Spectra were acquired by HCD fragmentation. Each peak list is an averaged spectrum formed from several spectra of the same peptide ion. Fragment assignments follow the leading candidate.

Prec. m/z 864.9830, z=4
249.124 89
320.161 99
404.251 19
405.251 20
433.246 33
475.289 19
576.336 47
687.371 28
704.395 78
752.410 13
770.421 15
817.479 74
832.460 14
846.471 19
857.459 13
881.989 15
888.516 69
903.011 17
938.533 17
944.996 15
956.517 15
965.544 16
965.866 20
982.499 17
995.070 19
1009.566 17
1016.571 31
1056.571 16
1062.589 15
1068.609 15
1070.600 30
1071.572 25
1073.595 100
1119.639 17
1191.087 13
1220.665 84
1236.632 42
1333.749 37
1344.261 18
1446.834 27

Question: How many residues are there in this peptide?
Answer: 33 residues long.

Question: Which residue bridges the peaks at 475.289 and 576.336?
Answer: The two peaks differ by 101.047; this matches threonine (T), residue mass 101.048.

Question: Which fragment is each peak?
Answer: {"y4": 404.251, "y5 +A": 475.289, "y6 +T": 576.336, "y7 +Q": 704.395, "y8 +I": 817.479, "y9 +A": 888.516, "y10 +Q": 1016.571, "y11 +G": 1073.595, "y12 +F": 1220.665, "y13 +L": 1333.749, "y14 +L": 1446.834, "y26(2+)": 1344.261, "b2 +TF": 249.124, "b3 +A": 320.161, "b4 +I": 433.246, "b7 +ISH": 770.421, "b9 +PD": 982.499, "b18(2+)": 956.517, "b20(2+) +VL": 1062.589, "y7-NH3": 687.371, "y11-NH3": 1056.571, "b7-H2O": 752.410, "a4": 405.251}

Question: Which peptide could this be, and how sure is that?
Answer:
1. TFAIISHPDAGKTTITEKVLLFGQAIQTAGTVK (0.99)

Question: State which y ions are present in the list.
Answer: y4, y5, y6, y7, y8, y9, y10, y11, y12, y13, y14 and y26.

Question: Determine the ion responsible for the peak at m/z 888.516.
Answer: mz=888.516; ion=y9; description=the last 9 residues (AIQTAGTVK), charge 1+

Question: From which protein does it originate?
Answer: Peptide chain release factor RF3 (prfC, P0A7I4), residues 15 to 47.